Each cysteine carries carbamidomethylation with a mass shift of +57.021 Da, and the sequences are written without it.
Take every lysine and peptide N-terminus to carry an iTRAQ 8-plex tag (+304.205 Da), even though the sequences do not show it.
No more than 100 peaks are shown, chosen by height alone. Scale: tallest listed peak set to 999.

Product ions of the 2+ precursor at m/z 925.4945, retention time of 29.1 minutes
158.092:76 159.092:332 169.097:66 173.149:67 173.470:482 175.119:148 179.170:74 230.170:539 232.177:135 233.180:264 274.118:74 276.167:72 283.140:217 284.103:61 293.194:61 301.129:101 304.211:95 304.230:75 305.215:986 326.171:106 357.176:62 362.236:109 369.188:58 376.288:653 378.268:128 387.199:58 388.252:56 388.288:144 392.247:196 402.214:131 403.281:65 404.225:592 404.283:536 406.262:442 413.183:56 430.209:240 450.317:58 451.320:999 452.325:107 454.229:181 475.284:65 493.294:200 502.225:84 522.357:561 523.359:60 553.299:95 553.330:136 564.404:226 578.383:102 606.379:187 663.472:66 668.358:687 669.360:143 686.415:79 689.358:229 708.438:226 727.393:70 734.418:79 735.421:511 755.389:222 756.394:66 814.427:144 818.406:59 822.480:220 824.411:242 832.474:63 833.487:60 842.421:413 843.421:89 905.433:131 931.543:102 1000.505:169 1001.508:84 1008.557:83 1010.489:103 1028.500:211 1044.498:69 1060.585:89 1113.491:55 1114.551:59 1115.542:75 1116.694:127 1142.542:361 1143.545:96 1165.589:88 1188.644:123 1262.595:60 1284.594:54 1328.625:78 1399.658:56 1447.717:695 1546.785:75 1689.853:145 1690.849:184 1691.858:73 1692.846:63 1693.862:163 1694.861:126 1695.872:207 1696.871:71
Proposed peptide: TFDSSWNWAK (prob. 99%)
PTMs: only the fixed ones
Elemental formula: C72[13C]14H124N20[15N]2O23
Calculated monoisotopic mass: 1848.9620 Da
Error: +6.7 ppm
Matched intensity: 42%
Backbone bonds with an ion: 9 of 9
Protein match: Fatty acid synthase subunit alpha (FAS2, P19097)
Measured neutral mass: 1848.974 Da
Residues the ladder does not order: none
Fragment ions: 159.092 immonium W, 305.215 intact tag, 378.268 a1+, 406.262 b1+, 451.320 y1+, 452.325 y1+ iso1, 522.357 y2+, 523.359 y2+ iso1, 553.330 b2+, 668.358 b3+, 669.360 b3+ iso1, 708.438 y3+, 727.393 a4+, 755.389 b4+, 756.394 b4+ iso1, 814.427 a5+, 822.480 y4+, 824.411 b5-H2O+, 842.421 b5+, 843.421 b5+ iso1, 1000.505 a6+, 1001.508 a6+ iso1, 1008.557 y5+, 1010.489 b6-H2O+, 1028.500 b6+, 1114.551 a7+, 1115.542 a7+ iso1, 1142.542 b7+, 1143.545 b7+ iso1, 1165.589 y7-NH3+, 1328.625 b8+, 1399.658 b9+

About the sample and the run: Taxonomy: Saccharomyces cerevisiae. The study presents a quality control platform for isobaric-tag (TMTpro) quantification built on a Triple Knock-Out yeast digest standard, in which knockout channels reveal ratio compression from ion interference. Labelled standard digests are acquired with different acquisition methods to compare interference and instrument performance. The digesting enzyme was trypsin. Precursors were fragmented using HCD.